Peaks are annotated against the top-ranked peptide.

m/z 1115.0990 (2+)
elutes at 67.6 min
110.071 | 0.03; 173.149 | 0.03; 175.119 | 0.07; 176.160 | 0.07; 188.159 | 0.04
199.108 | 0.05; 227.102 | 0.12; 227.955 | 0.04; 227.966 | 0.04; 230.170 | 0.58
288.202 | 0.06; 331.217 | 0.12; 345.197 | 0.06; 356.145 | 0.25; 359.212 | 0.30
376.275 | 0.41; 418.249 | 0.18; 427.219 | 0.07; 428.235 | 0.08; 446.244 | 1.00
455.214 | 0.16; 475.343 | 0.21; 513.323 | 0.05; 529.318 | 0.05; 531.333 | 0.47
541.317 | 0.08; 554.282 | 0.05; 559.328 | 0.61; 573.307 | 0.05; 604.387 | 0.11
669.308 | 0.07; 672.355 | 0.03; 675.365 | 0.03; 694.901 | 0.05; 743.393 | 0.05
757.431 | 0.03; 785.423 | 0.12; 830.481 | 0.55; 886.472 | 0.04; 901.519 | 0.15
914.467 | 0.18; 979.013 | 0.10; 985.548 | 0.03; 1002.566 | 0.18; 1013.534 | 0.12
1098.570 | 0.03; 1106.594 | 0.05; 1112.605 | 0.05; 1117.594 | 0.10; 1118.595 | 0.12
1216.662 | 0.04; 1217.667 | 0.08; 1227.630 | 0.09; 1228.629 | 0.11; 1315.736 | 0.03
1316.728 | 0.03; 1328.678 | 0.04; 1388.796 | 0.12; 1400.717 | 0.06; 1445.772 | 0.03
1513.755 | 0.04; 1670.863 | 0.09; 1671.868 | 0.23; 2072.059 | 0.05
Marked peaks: {"376.275": "y1", "475.343": "y2", "604.387": "y3", "830.481": "y5", "901.519": "y6", "1002.566": "y7", "1117.594": "y8", "1216.662": "y9", "1315.736": "y10", "1670.863": "y13", "359.212": "b1", "446.244": "b2", "559.328": "b3", "785.423": "b5", "914.467": "b6", "1013.534": "b7", "1112.605": "b8", "1227.630": "b9", "1328.678": "b10", "985.548": "y7-NH3", "428.235": "b2-H2O", "541.317": "b3-H2O", "331.217": "a1", "418.249": "a2", "531.333": "a3", "757.431": "a5", "886.472": "a6", "1106.594": "prec-NH3 2+", "199.108": "internal PE-CO", "227.102": "internal PE", "356.145": "internal PEE", "427.219": "internal SIPE", "455.214": "internal PEEV", "554.282": "internal PEEVV", "669.308": "internal PEEVVD", "230.170": "cleaved tag", "1118.595": "y8 iso1", "1228.629": "b9 iso1", "1316.728": "y10 iso1"}
Suggested sequence: (tmt)-ESIPEEVVDTAPEEVK(tmt), probability 99%
PTMs: a TMT 6/10/11-plex tag on the N-terminus and a TMT 6/10/11-plex tag on K16; Chemical formula: C92[13C]8H163N19[15N]2O35; Calculated mass: 2228.1830 Da; Matched intensity: 83%; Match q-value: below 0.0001; Neutral mass: 2228.183 Da; Residues the ladder does not order: P4-E5, P12-E13

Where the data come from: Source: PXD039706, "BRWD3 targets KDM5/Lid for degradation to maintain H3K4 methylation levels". The analysed material came from Drosophila melanogaster. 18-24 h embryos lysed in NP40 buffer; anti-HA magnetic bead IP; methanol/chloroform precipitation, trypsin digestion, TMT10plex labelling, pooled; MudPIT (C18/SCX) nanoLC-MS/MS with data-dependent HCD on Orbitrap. The sample: material: embryos; time: 18-24 h after egg laying; extract: anti-HA immunoprecipitation; mixed conditions: BRWD3-HA IP and Oregon-R control IP, 3 replicates each. Enzyme used for proteolysis: trypsin. Spectra from Orbitrap Fusion, fragmentation method HCD.